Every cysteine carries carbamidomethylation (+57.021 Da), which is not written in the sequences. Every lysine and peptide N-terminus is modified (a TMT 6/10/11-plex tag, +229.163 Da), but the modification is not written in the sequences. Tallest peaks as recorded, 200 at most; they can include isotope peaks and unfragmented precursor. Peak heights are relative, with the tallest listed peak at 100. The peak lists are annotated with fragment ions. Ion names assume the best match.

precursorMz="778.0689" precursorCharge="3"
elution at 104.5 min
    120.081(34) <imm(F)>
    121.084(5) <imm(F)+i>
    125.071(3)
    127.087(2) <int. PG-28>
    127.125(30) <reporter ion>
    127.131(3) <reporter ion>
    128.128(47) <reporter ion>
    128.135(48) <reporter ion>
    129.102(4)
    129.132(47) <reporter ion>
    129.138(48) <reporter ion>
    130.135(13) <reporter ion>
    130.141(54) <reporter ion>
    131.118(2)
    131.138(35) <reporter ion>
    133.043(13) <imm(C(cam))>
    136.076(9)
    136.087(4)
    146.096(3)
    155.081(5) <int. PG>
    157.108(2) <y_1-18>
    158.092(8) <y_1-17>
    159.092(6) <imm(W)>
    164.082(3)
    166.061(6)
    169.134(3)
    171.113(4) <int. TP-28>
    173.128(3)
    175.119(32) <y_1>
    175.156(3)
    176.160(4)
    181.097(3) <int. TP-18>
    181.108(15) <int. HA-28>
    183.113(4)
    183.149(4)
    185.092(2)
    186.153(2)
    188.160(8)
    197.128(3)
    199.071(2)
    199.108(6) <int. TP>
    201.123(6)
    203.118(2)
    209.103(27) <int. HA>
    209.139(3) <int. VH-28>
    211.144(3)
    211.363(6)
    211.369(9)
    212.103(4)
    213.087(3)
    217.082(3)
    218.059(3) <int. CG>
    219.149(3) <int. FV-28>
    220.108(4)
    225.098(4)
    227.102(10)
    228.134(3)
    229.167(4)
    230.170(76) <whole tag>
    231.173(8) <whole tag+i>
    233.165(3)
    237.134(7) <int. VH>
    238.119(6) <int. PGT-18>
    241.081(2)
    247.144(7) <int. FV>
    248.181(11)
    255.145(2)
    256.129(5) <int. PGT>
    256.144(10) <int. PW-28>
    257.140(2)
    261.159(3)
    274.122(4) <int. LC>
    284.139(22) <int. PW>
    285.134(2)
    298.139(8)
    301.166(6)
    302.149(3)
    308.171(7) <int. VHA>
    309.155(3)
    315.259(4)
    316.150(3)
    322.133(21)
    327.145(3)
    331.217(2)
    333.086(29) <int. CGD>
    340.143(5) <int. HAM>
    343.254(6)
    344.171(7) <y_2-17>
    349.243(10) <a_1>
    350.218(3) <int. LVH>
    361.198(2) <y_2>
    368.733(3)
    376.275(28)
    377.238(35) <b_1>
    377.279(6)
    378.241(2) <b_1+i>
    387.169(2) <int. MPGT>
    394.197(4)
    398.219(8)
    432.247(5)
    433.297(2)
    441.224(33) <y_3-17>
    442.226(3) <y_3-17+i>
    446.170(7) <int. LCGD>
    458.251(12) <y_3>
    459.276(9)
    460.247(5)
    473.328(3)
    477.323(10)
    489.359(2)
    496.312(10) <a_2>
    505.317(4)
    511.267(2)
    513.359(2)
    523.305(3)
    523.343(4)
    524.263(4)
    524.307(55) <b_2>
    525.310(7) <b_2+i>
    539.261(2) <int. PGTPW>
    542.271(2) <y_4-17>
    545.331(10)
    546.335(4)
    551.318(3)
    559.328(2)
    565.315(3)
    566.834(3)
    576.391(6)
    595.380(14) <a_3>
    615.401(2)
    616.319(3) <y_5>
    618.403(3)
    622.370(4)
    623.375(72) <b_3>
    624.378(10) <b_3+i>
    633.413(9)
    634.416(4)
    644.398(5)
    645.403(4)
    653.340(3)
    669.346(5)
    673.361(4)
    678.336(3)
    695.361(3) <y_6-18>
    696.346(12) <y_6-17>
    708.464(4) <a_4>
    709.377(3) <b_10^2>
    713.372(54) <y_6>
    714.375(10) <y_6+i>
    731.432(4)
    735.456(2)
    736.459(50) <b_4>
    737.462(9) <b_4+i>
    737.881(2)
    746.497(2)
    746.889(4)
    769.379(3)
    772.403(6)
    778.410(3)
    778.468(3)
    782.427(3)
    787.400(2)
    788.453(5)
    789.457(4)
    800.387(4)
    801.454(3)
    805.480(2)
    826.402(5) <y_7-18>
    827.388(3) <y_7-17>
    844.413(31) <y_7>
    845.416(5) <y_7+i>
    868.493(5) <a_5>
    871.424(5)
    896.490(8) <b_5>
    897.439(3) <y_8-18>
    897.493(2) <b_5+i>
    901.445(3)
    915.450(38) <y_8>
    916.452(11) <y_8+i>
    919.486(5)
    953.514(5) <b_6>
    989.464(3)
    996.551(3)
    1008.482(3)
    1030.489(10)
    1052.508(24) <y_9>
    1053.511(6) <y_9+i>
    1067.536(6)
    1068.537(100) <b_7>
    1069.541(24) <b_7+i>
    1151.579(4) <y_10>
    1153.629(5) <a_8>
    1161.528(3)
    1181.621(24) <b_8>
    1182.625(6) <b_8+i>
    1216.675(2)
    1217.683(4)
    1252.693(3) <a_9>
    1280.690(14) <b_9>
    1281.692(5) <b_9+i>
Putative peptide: FFVLCGDLVHAMPGTPWR (99%)
Modified residues: only the fixed ones
Chemical formula: C106[13C]4H163N26[15N]O25S2
Theoretical neutral mass: 2331.1859 Da
Share of listed intensity explained: 75%
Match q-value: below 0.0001
Protein: Serine/threonine-protein phosphatase CPPED1 (Cpped1, Q8BFS6)

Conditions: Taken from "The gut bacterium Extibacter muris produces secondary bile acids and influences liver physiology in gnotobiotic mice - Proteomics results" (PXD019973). The origin of the sample is Mus musculus. Recorded for this sample: material: liver. The protease here was trypsin. Measured on Q Exactive HF.